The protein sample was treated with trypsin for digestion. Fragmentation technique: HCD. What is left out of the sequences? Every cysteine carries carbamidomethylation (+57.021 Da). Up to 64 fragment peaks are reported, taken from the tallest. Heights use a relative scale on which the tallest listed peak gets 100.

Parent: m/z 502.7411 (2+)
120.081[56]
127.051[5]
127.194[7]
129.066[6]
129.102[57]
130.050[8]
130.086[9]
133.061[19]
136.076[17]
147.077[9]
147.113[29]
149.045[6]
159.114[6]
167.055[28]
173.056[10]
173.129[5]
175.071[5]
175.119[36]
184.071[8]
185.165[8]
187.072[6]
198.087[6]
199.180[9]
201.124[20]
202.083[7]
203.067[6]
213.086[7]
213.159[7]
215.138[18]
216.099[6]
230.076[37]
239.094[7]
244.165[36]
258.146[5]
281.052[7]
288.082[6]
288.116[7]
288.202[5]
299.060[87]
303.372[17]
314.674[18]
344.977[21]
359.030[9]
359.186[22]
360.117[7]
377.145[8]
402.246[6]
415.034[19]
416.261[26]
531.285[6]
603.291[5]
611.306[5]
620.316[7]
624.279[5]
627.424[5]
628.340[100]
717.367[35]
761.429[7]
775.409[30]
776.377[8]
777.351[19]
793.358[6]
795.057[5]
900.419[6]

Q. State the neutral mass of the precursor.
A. Evaluating 2 × (m/z − 1.00728) gives 1003.468 Da.

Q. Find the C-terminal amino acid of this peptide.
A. The residue is arginine (R).

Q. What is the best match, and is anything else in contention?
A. NDFPDQIR (99%)

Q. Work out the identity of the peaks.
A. 120.081 Imm-F | 175.119 y1 | 202.083 a2 | 230.076 b2 | 288.202 y2 | 314.674 y5++ | 360.117 b3-NH3 | 377.145 b3 | 416.261 y3 | 531.285 y4 | 628.340 y5 | 775.409 y6

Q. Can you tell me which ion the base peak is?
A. m/z 628.340 is assigned as y5, that is, the last 5 residues (PDQIR), charge 1+.